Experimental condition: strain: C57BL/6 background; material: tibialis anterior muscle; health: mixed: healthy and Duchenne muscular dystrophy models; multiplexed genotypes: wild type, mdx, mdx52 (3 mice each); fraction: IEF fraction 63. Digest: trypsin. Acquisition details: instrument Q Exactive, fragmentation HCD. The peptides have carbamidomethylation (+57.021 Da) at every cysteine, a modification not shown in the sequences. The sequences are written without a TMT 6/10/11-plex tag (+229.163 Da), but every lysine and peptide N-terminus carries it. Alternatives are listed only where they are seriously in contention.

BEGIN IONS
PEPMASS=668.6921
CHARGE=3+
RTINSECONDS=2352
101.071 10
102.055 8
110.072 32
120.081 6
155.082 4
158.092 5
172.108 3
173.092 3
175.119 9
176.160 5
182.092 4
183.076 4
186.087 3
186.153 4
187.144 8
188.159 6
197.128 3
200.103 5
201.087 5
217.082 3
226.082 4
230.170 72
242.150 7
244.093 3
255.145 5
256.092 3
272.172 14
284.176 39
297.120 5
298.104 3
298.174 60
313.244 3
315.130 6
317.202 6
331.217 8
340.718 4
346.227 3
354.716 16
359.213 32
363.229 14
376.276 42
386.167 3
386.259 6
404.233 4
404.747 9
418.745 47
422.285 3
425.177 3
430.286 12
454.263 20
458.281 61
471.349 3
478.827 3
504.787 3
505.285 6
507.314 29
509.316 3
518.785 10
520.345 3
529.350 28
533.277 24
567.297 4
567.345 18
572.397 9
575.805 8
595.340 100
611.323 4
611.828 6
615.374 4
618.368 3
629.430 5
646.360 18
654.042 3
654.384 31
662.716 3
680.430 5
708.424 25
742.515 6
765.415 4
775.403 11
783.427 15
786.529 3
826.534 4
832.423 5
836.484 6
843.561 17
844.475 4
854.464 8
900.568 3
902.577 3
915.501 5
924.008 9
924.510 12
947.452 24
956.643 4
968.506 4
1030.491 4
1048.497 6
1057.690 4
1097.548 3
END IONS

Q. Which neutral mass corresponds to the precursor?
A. M = (m/z − 1.00728) × 3 = 2003.054 Da.

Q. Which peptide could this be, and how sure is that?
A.
1. EVHIQAENAEFMK - 0.99

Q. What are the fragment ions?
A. 101.071 -> imm(Q), 102.055 -> imm(E), 110.072 -> imm(H), 120.081 -> imm(F), 158.092 -> int NA-CO, 172.108 -> int QA-CO, 173.092 -> int AE-CO, 183.076 -> int AE-H2O, 186.087 -> int NA, 200.103 -> int QA, 201.087 -> int AE, 226.082 -> int EN-H2O, 230.170 -> tag ion, 242.150 -> int IQ, 244.093 -> int EN, 297.120 -> int AEN-H2O, 298.174 -> b3++, 315.130 -> int AEN, 331.217 -> a1, 354.716 -> b4++, 359.213 -> b1, 376.276 -> y1, 386.167 -> int AENA, 418.745 -> b5++, 430.286 -> a2, 454.263 -> b6++, 458.281 -> b2, 507.314 -> y2, 518.785 -> b7++, 567.297 -> b8-NH3++, 567.345 -> a3, 575.805 -> b8++, 595.340 -> b3, 611.323 -> b9++, 611.828 -> b9++ iso1, 654.384 -> y3, 680.430 -> a4, 708.424 -> b4, 765.415 -> y4-H2O, 783.427 -> y4, 836.484 -> b5, 854.464 -> y5, 968.506 -> y6, 1097.548 -> y7

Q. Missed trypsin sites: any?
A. No missed sites.